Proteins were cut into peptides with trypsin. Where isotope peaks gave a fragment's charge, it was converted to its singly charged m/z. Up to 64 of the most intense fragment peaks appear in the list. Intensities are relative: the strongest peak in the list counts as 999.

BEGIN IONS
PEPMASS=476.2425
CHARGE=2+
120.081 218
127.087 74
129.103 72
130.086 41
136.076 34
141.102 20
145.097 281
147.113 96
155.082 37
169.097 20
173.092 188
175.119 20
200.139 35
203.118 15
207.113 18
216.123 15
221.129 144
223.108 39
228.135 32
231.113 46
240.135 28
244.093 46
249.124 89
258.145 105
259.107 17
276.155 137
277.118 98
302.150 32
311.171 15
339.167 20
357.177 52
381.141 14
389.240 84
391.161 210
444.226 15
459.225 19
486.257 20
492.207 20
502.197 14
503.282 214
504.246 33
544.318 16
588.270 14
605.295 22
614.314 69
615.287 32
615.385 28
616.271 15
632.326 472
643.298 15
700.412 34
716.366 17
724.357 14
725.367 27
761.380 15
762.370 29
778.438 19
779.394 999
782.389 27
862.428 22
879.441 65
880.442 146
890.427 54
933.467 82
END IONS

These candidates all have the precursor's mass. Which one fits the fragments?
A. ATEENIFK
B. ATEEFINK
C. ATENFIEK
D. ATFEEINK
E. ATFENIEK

Selected: E, ATFENIEK. The number of matched b and y ions is 4 for A, 4 for B, 6 for C, 6 for D and 8 for E.

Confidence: almost certain
Annotated peaks:
m/z 120.081: immonium F
m/z 129.103: y1-H2O
m/z 130.086: y1-NH3
m/z 145.097: a2
m/z 147.113: y1
m/z 155.082: b2-H2O
m/z 173.092: b2
m/z 200.139: int(NI-CO)
m/z 221.129: int(TF-CO)
m/z 228.135: int(NI)
m/z 231.113: int(TF-H2O)
m/z 244.093: int(EN)
m/z 249.124: int(TF)
m/z 258.145: y2-H2O
m/z 259.107: int(FE-H2O)
m/z 276.155: y2
m/z 277.118: int(FE)
m/z 302.150: b3-H2O
m/z 339.167: int(ENI-H2O)
m/z 357.177: int(ENI)
m/z 389.240: y3
m/z 391.161: int(FEN)
m/z 486.257: y4-NH3
m/z 492.207: int(TFEN)
m/z 503.282: y4
m/z 504.246: int(FENI)
m/z 614.314: y5-H2O
m/z 632.326: y5
m/z 761.380: y6-H2O
m/z 762.370: y6-NH3
m/z 779.394: y6
m/z 862.428: y7-H2O
m/z 880.442: y7